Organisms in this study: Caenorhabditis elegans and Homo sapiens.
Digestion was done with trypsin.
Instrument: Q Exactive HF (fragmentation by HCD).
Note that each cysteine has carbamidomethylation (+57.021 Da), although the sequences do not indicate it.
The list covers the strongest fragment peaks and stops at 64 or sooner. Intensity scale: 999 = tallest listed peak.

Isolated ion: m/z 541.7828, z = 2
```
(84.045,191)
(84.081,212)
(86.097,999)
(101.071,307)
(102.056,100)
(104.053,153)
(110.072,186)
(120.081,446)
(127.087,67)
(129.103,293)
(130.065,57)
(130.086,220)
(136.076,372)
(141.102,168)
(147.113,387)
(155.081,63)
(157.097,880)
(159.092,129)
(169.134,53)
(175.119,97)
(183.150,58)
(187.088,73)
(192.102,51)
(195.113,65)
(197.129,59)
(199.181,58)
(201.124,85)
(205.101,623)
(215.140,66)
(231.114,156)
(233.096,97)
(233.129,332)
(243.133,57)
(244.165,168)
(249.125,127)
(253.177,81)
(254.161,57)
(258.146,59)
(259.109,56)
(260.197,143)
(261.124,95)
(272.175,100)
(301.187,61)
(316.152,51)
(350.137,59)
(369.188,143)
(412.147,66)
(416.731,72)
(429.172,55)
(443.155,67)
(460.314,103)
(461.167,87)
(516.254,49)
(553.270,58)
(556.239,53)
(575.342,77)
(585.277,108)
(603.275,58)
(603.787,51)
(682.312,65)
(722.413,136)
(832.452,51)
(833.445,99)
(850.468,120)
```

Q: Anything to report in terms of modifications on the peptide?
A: None to report.

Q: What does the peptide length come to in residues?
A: 9 residues.

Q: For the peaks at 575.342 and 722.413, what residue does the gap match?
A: The peaks are 147.071 apart, matching phenylalanine (F) with residue mass 147.068.

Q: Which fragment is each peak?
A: 147.113 y1 +K, 260.197 y2 +I, 460.314 y4 +SL, 575.342 y5 +D, 722.413 y6 +F, 850.468 y7 +Q, 233.096 b2 +TM, 129.103 y1-H2O, 130.086 y1-NH3, 832.452 y7-H2O, 833.445 y7-NH3, 416.731 y7-H2O++, 205.101 a2, 316.152 int DSL, 350.137 int FDS, 84.045 Imm-Q-NH3, 84.081 Imm-K-NH3, 86.097 Imm-L/I, 101.071 Imm-Q, 104.053 Imm-M, 120.081 Imm-F

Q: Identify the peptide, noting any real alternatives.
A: TMQFDSLIK
Match probability: 99%

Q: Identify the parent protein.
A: Nuclear Pore complex Protein (npp-9, Q86G90, Caenorhabditis elegans), residues 23 to 31.

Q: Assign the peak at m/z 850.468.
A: The peak at m/z 850.468 belongs to y7, i.e. the last 7 residues (QFDSLIK), charge 1+.